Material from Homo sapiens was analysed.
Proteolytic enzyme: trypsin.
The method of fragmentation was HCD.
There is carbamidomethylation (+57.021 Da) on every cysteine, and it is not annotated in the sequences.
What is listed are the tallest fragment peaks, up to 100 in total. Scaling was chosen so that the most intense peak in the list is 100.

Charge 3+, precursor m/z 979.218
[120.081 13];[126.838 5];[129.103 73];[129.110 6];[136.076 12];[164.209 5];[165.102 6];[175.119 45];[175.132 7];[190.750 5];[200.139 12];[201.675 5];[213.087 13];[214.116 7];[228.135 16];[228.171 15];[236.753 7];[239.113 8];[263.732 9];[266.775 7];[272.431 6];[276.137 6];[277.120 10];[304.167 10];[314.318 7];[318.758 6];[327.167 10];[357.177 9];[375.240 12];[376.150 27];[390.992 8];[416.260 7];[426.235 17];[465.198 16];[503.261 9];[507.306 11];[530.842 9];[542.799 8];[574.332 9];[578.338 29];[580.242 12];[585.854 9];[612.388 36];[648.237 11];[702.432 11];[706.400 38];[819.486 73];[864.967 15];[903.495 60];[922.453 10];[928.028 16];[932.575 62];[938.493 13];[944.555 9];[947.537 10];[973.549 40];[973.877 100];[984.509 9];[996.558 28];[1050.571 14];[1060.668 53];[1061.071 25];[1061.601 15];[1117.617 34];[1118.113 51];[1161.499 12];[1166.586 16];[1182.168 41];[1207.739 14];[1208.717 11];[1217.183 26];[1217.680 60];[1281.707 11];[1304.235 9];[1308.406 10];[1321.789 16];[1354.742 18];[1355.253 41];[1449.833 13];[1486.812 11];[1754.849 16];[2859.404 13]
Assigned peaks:
973.877 prec-17^3+ 13C
819.486 y7
932.575 y8
903.495 y22^3+
1217.680 y20^2+ 13C
1060.668 y9
1118.113 y18^2+ 13C
175.119 y1
1355.253 y22^2+ 13C
973.549 prec-17^3+
706.400 y6
1117.617 y18^2+
578.338 y5
996.558 y16^2+
1217.183 y20^2+
1061.071 y17^2+
1354.742 y22^2+
1321.789 y11
928.028 y15^2+
228.171 b2
864.967 b14^2+
1050.571 b17-17^2+
1207.739 y10
1449.833 y12
938.493 b15^2+
120.081 immonium F
375.240 b3
136.076 immonium Y
200.139 internal AK
702.432 b6
507.306 y4
1486.812 b12
574.332 b5
503.261 internal IQNF
944.555 b8
530.842 y9^2+
276.137 internal FQ
Peptide: VKFQAKLEHEYIQNFKILQAGFKR
Reliability: 99%
PTMs: none
Share of listed intensity explained: 64%
Bonds covered: 18 of 23
Source protein: Microtubule-associated protein RP/EB family member 1 (MAPRE1, Q15691)
Protein positions: 61-84
Species: Homo sapiens
Measured neutral mass: 2934.632 Da